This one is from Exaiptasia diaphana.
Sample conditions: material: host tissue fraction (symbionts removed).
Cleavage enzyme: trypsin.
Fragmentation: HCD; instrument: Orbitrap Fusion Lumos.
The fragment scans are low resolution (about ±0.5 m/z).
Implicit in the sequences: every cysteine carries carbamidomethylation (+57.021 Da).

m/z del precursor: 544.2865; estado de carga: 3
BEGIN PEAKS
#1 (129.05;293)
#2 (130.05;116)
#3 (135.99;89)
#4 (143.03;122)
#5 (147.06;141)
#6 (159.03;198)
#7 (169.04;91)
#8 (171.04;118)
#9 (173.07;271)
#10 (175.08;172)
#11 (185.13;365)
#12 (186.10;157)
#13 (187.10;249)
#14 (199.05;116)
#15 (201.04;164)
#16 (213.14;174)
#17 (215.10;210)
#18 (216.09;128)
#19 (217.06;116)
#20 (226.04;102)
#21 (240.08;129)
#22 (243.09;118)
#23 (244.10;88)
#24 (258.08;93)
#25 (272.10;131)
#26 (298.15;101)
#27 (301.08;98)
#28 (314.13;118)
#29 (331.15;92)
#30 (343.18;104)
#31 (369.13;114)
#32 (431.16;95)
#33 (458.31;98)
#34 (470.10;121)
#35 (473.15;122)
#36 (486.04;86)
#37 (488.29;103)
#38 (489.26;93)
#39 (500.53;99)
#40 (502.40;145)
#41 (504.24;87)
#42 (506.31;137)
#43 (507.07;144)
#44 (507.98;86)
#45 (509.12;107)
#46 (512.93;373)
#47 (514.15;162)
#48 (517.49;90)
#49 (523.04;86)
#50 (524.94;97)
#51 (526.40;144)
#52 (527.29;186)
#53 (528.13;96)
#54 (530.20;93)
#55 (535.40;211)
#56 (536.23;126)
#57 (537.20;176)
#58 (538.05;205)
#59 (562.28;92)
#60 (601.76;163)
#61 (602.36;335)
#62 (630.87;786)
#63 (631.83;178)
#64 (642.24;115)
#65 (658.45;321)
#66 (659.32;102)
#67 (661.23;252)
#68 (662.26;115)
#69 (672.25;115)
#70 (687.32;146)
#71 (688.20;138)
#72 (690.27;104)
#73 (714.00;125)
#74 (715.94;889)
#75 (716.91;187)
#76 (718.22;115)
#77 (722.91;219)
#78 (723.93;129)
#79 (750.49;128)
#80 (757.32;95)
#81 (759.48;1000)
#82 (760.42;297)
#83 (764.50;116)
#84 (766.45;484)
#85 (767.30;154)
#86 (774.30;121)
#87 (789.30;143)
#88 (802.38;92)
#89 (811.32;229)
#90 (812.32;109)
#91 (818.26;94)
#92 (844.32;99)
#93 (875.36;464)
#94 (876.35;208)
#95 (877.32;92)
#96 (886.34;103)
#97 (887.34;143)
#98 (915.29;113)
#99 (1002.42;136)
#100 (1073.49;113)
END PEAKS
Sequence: VSELEASNEQLQRK
Match confidence: 99%
Competing matches: n/a
Mods: none | Elemental formula: C67H115N21O26 | Precursor mass error: +3.3 ppm | Matched intensity: 14% | Protein: Uncharacterized protein (A0A913XQA7) | Organism: Exaiptasia diaphana | Precursor neutral mass: 1629.838 Da
What each peak is: [(766.45, "y13^2+"), (658.45, "y11^2+"), (187.10, "b2"), (722.91, "y12^2+"), (537.20, "y9^2+"), (601.76, "y10^2+"), (147.06, "y1"), (1002.42, "y8"), (672.25, "y5"), (1073.49, "y9"), (298.15, "b3-H2O"), (458.31, "y7^2+"), (431.16, "y3")]